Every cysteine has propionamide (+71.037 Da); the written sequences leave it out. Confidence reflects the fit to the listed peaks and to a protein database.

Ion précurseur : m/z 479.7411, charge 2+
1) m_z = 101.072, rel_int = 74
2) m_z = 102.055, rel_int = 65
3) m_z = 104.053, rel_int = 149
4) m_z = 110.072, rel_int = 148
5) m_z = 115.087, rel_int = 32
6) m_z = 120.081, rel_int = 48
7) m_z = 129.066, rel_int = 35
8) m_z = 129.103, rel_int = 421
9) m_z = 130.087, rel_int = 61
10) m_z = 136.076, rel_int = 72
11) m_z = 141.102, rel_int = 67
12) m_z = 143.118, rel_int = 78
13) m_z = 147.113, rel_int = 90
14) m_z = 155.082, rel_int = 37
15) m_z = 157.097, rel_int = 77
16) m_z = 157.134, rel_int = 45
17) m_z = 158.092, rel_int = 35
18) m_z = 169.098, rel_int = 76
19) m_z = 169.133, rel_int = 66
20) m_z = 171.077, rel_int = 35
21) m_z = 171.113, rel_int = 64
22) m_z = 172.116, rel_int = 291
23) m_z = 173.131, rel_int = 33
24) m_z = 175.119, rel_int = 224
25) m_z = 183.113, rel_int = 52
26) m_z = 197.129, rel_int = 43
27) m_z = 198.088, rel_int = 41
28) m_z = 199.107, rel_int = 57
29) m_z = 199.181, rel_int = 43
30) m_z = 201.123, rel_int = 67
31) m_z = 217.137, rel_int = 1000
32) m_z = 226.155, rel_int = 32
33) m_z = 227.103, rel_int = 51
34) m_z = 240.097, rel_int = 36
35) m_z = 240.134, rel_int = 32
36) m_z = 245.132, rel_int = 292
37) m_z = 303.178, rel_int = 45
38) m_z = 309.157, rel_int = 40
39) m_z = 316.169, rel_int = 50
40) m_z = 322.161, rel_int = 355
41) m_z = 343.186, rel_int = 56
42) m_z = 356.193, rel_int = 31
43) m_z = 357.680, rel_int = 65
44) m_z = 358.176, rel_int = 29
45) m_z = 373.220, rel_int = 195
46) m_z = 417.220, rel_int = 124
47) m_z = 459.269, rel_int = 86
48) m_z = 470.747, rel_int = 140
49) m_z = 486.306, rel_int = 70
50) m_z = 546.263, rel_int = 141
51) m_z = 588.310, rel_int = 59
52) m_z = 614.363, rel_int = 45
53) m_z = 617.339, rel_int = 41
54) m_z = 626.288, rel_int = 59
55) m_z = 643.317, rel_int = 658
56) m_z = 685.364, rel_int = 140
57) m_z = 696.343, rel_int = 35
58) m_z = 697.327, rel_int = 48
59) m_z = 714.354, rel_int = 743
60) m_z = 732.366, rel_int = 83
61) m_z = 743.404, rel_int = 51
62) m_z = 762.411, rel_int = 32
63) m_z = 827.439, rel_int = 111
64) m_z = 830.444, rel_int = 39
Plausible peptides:
  MIAPENQR | 90%
Mods: none
Elemental formula: C39H67N13O13S
Theoretical neutral mass: 957.4702 Da
Error: -2.7 ppm
Share of listed intensity explained: 59%
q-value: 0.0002
Neutral mass: 957.468 Da
Explained peaks:
175.12  y1+
303.18  y2+
417.22  y3+
546.26  y4+
643.32  y5+
322.16  y5++
714.35  y6+
357.68  y6++
827.44  y7+
245.13  b2+
316.17  b3+
158.09  y1-NH3+
626.29  y5-NH3+
696.34  y6-H2O+
697.33  y6-NH3+
217.14  a2+
141.10  int(AP-CO)
169.10  int(AP)
199.11  int(PE-CO)
227.10  int(PE)
101.07  imm Q
102.06  imm E
104.05  imm M
Likely co-fragmented peptide: QSEQLPTR, charge 2, m/z 479.75; its peaks: y3+ 373.22, y4+ 486.31, y5+ 614.36, y6+ 743.40

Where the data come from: Digested with trypsin. Data were collected on Q Exactive.